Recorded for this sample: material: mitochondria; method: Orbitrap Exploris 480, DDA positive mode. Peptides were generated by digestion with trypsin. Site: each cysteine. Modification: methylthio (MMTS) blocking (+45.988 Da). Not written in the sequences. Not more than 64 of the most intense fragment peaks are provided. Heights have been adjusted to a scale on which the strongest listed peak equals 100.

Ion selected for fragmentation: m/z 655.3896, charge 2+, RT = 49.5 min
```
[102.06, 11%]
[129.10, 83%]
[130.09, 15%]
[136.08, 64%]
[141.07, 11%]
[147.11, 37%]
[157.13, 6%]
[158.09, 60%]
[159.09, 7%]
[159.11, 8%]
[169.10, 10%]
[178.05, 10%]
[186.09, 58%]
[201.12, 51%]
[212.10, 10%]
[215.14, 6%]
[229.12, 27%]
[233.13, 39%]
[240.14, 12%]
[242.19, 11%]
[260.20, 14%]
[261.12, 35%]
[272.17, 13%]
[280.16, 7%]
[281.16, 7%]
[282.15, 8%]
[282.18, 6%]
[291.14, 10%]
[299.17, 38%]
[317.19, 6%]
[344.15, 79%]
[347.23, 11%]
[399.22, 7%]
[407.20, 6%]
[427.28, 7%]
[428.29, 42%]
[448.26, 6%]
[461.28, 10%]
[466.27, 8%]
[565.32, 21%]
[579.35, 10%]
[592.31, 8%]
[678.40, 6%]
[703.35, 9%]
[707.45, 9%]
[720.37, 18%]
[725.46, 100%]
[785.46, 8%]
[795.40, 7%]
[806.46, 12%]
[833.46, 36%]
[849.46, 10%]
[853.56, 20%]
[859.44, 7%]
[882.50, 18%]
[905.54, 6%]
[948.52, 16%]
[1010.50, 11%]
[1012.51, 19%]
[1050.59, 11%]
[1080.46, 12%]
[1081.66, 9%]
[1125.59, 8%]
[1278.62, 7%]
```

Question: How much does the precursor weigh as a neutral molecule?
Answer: 1308.765 Da; that is (m/z − 1.00728) times 2.

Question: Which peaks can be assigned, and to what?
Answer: y1 +K (147.11), y2 +I (260.20), y4 +PA (428.29), y7 +PSL (725.46), y8 +K (853.56), y8²⁺ (427.28), y10 +DL (1081.66), b2 +DL (229.12), b3 +D (344.15), b8 (882.50), b10 +PA (1050.59), y1-H2O (129.10), y1-NH3 (130.09), y2-H2O (242.19), y7-H2O (707.45), a2 (201.12), LPA internal (282.18), PSLPA internal (466.27), PSLPAI internal (579.35)

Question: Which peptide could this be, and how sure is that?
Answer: DLDLKPSLPAIK
Est. probability: 99%

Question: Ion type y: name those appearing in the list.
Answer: y1, y2, y4, y7, y8 and y10.

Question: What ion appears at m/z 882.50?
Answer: The ion at m/z 882.50 is b8, corresponding to the first 8 residues (DLDLKPSL), charge 1+.